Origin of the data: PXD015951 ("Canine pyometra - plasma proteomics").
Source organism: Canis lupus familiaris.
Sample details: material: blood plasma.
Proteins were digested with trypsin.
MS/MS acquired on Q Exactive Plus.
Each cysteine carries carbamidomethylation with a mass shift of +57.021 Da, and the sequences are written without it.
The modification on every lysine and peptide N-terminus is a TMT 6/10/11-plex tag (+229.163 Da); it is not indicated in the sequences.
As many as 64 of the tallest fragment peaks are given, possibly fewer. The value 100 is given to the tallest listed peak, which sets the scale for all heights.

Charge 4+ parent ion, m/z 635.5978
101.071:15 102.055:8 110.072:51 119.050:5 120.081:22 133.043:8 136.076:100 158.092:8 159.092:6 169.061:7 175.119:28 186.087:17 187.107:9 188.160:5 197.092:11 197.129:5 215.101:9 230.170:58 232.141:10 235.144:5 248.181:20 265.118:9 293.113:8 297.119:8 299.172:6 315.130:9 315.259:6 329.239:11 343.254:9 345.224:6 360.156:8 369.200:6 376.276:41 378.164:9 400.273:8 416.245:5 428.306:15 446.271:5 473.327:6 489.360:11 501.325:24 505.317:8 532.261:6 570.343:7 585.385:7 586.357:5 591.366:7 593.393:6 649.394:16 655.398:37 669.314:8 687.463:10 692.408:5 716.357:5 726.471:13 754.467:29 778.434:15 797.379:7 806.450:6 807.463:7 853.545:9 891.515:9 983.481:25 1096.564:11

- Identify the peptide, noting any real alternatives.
  GLTPGVVYEGQLISVQHYGHR
Chance of being right: 0.98

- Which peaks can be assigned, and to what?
  imm(Q) = 101.071, imm(E) = 102.055, imm(H) = 110.072, imm(Y) = 136.076, y1-NH3 = 158.092, y1 = 175.119, int GQ = 186.087, int SV = 187.107, intact tag = 230.170, int YE-CO = 265.118, int YE = 293.113, int EGQ-H2O = 297.119, int GQL = 299.172, int EGQ = 315.130, y3 = 369.200, b2 = 400.273, a3 = 473.327, b3 = 501.325, y4 = 532.261, b5 = 655.398, a6 = 726.471, b6 = 754.467, y6 = 797.379, y8 = 983.481, y9 = 1096.564

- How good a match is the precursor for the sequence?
  The calculated m/z comes out at 635.5959, for an error of +2.9 ppm.